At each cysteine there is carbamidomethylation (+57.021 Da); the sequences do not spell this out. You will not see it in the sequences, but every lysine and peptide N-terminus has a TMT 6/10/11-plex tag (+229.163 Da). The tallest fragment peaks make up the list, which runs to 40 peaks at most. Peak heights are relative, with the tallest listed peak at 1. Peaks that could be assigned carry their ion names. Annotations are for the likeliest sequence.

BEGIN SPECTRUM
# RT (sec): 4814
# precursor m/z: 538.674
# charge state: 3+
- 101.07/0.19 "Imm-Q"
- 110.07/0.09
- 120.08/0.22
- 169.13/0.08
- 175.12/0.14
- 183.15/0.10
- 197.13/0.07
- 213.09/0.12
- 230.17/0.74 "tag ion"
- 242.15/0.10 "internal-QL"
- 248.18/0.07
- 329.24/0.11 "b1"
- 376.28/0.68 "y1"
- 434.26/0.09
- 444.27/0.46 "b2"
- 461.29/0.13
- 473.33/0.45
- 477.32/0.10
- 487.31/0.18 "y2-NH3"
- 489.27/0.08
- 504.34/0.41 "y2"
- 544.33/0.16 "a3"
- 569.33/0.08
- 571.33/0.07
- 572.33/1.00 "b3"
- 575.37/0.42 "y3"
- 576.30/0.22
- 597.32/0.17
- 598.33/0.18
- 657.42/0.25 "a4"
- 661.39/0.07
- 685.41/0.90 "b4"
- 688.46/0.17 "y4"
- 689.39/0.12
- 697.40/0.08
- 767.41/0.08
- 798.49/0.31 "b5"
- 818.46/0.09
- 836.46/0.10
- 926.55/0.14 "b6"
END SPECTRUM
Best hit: VDQLLQLAQK
ID confidence: 99%
Other possibilities: none found
Calculated monoisotopic mass: 1612.9918 Da
Matched intensity: 68%
Backbone bonds with an ion: 9 of 9
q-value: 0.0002
Precursor neutral mass: 1613.000 Da

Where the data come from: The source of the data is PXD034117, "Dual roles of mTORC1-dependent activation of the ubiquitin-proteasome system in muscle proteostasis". The sample was obtained from Mus musculus. Sample conditions: material: skeletal muscle. Cleaved with trypsin. Spectra from Q Exactive HF.